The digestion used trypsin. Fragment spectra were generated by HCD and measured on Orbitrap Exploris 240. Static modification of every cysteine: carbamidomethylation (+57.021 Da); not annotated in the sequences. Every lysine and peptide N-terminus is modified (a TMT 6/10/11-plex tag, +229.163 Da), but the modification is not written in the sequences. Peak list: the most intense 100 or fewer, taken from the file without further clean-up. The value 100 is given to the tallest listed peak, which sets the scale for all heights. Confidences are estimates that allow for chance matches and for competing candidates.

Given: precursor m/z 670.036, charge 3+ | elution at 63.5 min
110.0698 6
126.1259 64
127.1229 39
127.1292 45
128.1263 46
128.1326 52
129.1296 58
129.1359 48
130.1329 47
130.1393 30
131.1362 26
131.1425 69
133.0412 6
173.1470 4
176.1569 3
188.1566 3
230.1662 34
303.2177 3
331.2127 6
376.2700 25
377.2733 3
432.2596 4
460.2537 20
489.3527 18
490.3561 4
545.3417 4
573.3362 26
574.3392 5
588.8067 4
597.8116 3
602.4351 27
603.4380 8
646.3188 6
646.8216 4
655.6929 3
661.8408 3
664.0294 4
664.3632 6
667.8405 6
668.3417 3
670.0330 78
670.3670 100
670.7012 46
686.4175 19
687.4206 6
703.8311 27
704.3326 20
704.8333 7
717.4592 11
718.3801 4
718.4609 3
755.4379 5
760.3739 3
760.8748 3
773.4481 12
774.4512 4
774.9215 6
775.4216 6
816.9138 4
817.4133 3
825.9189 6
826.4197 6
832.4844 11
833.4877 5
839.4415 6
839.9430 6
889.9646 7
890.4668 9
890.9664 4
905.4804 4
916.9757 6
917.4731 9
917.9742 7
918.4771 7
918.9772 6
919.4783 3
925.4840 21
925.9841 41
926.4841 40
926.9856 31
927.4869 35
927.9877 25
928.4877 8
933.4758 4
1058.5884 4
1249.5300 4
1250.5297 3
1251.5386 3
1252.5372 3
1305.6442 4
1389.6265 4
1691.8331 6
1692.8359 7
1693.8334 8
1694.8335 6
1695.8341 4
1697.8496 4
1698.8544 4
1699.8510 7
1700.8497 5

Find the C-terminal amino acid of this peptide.
The residue is lysine (K).

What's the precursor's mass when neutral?
2007.086 Da, the result of (m/z minus 1.00728) times 3.

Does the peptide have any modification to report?
No, none to report.

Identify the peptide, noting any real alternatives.
TELLSCSRDDLLK [firm]

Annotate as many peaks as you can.
670.3670 [precursor^3 13C]; 670.0330 [precursor^3]; 131.1425 [reporter ion]; 126.1259 [reporter ion]; 129.1296 [reporter ion]; 128.1326 [reporter ion]; 129.1359 [reporter ion]; 130.1329 [reporter ion]; 670.7012 [precursor^3 13C2]; 128.1263 [reporter ion]; 127.1292 [reporter ion]; 127.1229 [reporter ion]; 230.1662 [whole tag]; 130.1393 [reporter ion]; 602.4351 [y3]; 703.8311 [b10^2]; 131.1362 [reporter ion]; 573.3362 [b3]; 376.2700 [y1]; 704.3326 [b10^2 13C]; 460.2537 [b2]; 686.4175 [b4]; 489.3527 [y2]; 773.4481 [b5]; 717.4592 [y4]; 832.4844 [y5]; 603.4380 [y3 13C]; 704.8333 [b10^2 13C2]; 331.2127 [b1]; 774.9215 [y11^2]; 839.9430 [y12^2 13C]; 133.0412 [imm C(cam)]; 664.3632 [precursor-NH3^3]; 687.4206 [b4 13C]; 646.3188 [b9^2]; 775.4216 [y11^2 13C]; 839.4415 [y12^2]; 574.3392 [b3 13C]; 833.4877 [y5 13C]; 755.4379 [b5-H2O]; 432.2596 [a2]; 490.3561 [y2 13C]; 933.4758 [b6]; 664.0294 [precursor-H2O^3]; 646.8216 [b9^2 13C]; 816.9138 [b12^2]; 545.3417 [a3]; 588.8067 [b8^2]; 774.4512 [b5 13C]; 1389.6265 [b10-NH3]; 905.4804 [a6]; 718.3801 [y10^2]; 1058.5884 [y7-NH3]; 1305.6442 [y9-NH3]; 817.4133 [b12^2 13C]; 760.3739 [b11^2]; 718.4609 [y4 13C]; 661.8408 [y9^2]; 303.2177 [a1]; 760.8748 [b11^2 13C]; 377.2733 [y1 13C]

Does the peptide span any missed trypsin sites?
The count is 1, after R8.

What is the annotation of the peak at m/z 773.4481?
That's b5 at m/z 773.4481, in other words the first 5 residues (TELLS), charge 1+.

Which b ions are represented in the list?
b1, b2, b3, b4, b5, b6, b8, b9, b10, b11 and b12.

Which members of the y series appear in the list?
y1, y2, y3, y4, y5, y9, y10, y11 and y12.